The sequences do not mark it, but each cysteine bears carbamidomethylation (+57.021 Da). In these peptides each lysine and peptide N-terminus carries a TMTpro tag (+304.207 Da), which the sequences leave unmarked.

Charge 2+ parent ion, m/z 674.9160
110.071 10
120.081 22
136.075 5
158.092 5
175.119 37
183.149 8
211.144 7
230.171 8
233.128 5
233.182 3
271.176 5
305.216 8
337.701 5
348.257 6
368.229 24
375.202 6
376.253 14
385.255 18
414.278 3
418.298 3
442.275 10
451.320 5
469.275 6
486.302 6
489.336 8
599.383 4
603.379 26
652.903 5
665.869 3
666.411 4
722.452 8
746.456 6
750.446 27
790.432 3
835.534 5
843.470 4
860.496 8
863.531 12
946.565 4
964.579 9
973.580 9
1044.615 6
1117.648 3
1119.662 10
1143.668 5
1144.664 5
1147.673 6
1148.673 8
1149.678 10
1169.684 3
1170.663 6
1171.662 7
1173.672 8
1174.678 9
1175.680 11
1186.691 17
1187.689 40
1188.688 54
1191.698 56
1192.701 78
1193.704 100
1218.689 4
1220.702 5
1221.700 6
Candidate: ALNFLTPLR
Posterior probability: 99%
Calculated mass: 1347.8199 Da | Explained intensity: 35% | Neutral mass: 1347.817 Da | Residues the ladder does not order: P7-L8
Fragment annotation:
110.071 10 ?
120.081 22 immonium F
136.075 5 ?
158.092 5 y1-NH3+
175.119 37 y1+
183.149 8 ?
211.144 7 ?
230.171 8 ?
233.128 5 ?
233.182 3 ?
271.176 5 y2-NH3+
305.216 8 whole tag
337.701 5 ?
348.257 6 a1+
368.229 24 y3-NH3+
375.202 6 internal LNF
376.253 14 b1+
385.255 18 y3+
414.278 3 ?
418.298 3 ?
442.275 10 ?
451.320 5 ?
469.275 6 y4-NH3+
486.302 6 y4+
489.336 8 b2+
599.383 4 y5+
603.379 26 b3+
652.903 5 ?
665.869 3 ?
666.411 4 ?
722.452 8 a4+
746.456 6 y6+
750.446 27 b4+
790.432 3 ?
835.534 5 a5+
843.470 4 y7-NH3+
860.496 8 y7+
863.531 12 b5+
946.565 4 b6-H2O+
964.579 9 b6+
973.580 9 y8+
1044.615 6 ?
1117.648 3 ?
1119.662 10 ?
1143.668 5 ?
1144.664 5 ?
1147.673 6 ?
1148.673 8 ?
1149.678 10 ?
1169.684 3 ?
1170.663 6 ?
1171.662 7 ?
1173.672 8 ?
1174.678 9 ?
1175.680 11 ?
1186.691 17 ?
1187.689 40 ?
1188.688 54 ?
1191.698 56 ?
1192.701 78 ?
1193.704 100 ?
1218.689 4 ?
1220.702 5 ?
1221.700 6 ?

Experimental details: The sample originates from Homo sapiens. Conditions of this sample: material: cells. Protease for the digest: trypsin. Frag. method: HCD.